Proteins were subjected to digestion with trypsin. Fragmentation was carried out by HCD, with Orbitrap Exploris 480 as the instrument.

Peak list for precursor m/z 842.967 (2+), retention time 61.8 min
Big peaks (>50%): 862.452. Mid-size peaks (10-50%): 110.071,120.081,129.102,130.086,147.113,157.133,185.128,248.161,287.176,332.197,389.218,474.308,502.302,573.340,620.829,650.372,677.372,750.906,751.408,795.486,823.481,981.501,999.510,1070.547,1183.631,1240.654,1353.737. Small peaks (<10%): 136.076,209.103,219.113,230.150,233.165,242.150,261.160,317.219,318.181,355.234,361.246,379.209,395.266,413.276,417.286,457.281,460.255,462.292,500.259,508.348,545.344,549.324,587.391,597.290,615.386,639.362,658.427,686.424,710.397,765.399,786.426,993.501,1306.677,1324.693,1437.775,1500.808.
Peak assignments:
y1 +K	147.113
y2 +T	248.161
y3 +L	361.246
y4 +T	462.292
y5 +S	549.324
y6 +T	650.372
y7 +D	765.399
y8 +P	862.452
y9 +H	999.510
y9++	500.259
y10 +A	1070.547
y11 +L	1183.631
y12 +G	1240.654
y12++	620.829
y13 +L	1353.737
y13++	677.372
y14 +F	1500.808
y14++	750.906
y15++ +A	786.426
b2 +IA	185.128
b3 +F	332.197
b5 +LG	502.302
b6 +L	615.386
b7 +A	686.424
b8 +H	823.481
b13	1324.693
b14 +L	1437.775
y1-H2O	129.102
y1-NH3	130.086
y2-H2O	230.150
y9-H2O	981.501
b13-H2O	1306.677
a2	157.133
a5	474.308
a6	587.391
a7	658.427
a8	795.486
internal AH	209.103
internal AF	219.113
internal FL-CO	233.165
internal GLA	242.150
internal FL	261.160
internal FLG	318.181
internal LGLA	355.234
internal GLAH	379.209
internal AFLG	389.218
imm(H)	110.071
imm(F)	120.081
y14++ 13C	751.408
Candidate: IAFLGLAHPDTSTLTK
P(correct): 99%
Modified residues: none
Elemental formula: C77H125N19O23
Monoisotopic mass: 1683.9196 Da
Backbone bonds with an ion: 15 of 15
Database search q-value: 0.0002